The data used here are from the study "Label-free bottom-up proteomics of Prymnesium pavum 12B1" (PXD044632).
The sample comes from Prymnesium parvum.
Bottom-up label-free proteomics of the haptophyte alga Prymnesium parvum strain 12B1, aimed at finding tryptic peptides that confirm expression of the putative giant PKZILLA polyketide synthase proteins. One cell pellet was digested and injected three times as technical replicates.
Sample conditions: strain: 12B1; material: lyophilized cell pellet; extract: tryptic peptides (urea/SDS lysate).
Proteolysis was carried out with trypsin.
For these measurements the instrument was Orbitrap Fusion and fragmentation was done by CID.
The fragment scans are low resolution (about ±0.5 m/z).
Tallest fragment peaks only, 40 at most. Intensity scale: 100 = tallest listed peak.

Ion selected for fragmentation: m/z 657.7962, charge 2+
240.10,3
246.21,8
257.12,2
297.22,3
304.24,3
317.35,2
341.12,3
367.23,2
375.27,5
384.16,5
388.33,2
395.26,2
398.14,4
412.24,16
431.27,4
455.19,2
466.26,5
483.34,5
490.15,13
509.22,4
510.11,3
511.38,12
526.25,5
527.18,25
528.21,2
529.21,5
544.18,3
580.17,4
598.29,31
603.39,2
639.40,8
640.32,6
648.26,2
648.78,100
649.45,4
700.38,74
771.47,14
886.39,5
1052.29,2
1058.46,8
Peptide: QQGDDAPIDEAR (firm)
PTMs: none
Elemental formula: C52H83N17O23
Theoretical neutral mass: 1313.5848 Da
Mass error: -5.3 ppm
Neutral mass: 1313.578 Da
Residues the ladder does not order: G3-D4, A11-R12
Ions assigned:
240.10 → b2-NH3
246.21 → y2
257.12 → b2
297.22 → b3-NH3
375.27 → y3
412.24 → b4-NH3
490.15 → y4
526.25 → b5-H2O
527.18 → b5-NH3
528.21 → b5-NH3 13C
544.18 → b5
598.29 → b6-NH3
603.39 → y5
648.78 → p-H2O^2
700.38 → y6
771.47 → y7
886.39 → y8
1052.29 → b10-NH3
1058.46 → y10